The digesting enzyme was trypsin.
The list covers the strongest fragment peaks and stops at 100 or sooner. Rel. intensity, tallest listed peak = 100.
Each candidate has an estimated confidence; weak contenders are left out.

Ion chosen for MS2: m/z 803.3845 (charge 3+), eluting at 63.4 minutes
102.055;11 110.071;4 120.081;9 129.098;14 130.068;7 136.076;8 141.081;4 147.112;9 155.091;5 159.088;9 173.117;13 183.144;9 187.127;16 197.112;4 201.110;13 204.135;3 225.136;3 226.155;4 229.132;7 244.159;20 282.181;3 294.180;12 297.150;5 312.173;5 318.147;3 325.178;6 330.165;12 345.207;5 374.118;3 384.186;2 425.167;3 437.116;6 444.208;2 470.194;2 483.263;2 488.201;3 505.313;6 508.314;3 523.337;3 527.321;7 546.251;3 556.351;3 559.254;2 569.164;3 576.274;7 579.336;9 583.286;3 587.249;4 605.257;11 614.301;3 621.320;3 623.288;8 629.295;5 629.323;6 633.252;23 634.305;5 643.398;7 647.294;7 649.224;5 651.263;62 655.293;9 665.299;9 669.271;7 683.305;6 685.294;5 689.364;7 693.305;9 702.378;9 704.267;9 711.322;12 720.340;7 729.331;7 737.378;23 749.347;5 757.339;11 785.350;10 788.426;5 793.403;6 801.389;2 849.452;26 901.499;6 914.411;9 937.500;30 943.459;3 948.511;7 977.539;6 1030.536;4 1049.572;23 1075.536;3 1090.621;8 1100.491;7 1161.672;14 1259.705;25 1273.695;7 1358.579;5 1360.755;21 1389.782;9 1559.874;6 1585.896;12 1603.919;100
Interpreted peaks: 147.112 = y1 +K | 294.180 = y2 +F | 204.135 = y3^2 +I | 508.314 = y4 +T | 312.173 = y5^2 +D | 737.378 = y6 +N | 937.500 = y8 +SI | 488.201 = b5 | 704.267 = b7 +TD | 914.411 = b9 +PL | 1100.491 = b11 +AD | 1358.579 = b13 +EE | 470.194 = b5-H2O | 102.055 = immonium E | 120.081 = immonium F
ID: AEGTETDPLADEELSINDTIFK
Match confidence: probable, 90%
Mods: none
Calculated monoisotopic mass: 2407.1278 Da
Share of listed intensity explained: 15%
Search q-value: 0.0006
Neutral mass: 2407.132 Da
Stretches of unproven order: A1-E5, T6-D7, P8-L9, A10-D11, S15-I16